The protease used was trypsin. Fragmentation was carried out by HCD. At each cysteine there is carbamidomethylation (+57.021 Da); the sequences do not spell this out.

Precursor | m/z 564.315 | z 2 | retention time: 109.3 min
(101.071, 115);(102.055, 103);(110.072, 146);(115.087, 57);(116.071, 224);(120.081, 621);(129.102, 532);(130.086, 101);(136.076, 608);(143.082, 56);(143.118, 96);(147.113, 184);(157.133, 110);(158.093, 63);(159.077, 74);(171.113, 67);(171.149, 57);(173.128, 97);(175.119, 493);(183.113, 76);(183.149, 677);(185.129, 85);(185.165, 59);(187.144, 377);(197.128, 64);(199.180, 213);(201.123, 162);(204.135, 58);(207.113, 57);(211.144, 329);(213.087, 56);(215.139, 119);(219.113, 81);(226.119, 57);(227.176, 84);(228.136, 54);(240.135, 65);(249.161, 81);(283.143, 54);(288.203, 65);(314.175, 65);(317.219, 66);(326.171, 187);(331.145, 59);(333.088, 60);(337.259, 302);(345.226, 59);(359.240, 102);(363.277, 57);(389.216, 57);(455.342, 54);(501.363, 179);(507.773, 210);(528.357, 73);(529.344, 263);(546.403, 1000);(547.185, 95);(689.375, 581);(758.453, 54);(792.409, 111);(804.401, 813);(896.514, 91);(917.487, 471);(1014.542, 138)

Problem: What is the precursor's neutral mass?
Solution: The calculation (m/z − 1.00728) × 2 returns 1126.615 Da.

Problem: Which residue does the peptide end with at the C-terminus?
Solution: The residue is arginine (R).

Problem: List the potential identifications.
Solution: LPLDCGLALR
Match probability: 99%

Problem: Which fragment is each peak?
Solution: y7 = 804.40, a2 = 183.15, y6 = 689.38, y1 = 175.12, y8 = 917.49, b2 = 211.14, y5 = 529.34, y9++ = 507.77, internal PLD = 326.17, y9 = 1014.54, y3 = 359.24, y2 = 288.20, y1-NH3 = 158.09, internal DCG = 333.09, internal CGL = 331.15

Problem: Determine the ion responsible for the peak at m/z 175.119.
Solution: Ion: y1. m/z: 175.119. Corresponds to the last residue (R), charge 1+.

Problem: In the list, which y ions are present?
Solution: y1, y2, y3, y5, y6, y7, y8 and y9.